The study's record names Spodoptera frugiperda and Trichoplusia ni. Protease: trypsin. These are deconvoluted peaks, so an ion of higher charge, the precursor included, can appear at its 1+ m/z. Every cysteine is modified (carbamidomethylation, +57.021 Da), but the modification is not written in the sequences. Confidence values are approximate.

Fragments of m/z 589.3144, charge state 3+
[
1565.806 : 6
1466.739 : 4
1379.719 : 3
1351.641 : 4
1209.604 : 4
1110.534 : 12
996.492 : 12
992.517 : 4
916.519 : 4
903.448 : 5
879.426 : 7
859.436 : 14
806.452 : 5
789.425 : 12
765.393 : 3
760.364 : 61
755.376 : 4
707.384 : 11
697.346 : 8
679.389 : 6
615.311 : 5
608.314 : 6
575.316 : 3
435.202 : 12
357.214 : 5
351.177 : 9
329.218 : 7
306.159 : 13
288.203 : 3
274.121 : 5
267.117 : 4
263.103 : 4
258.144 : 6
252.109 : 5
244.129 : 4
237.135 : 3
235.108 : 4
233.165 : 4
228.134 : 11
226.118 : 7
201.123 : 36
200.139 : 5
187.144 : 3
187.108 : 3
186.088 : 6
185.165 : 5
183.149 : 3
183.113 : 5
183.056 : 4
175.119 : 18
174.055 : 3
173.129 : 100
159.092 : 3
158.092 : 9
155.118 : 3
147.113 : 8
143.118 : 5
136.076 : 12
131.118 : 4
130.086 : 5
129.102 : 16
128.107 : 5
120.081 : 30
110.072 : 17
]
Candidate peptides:
1. TVVSGLVNHVPIDEMR	almost certain, 99%
Cleavages seen: 11 of 15 | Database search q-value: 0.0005 | Observed mass: 1764.921 Da
Ions assigned: 110.072 imm H; 158.092 y1-NH3; 173.129 a2; 175.119 y1; 183.113 b2-H2O; 187.108 internal VS; 201.123 b2; 226.118 internal VSG-H2O; 237.135 internal HV; 244.129 internal VSG; 252.109 internal NH; 258.144 internal SGL; 306.159 y2; 351.177 internal VNH; 357.214 internal VSGL; 435.202 y3; 760.364 y6; 859.436 y7; 996.492 y8; 1110.534 y9; 1209.604 y10; 1379.719 y12; 1466.739 y13; 1565.806 y14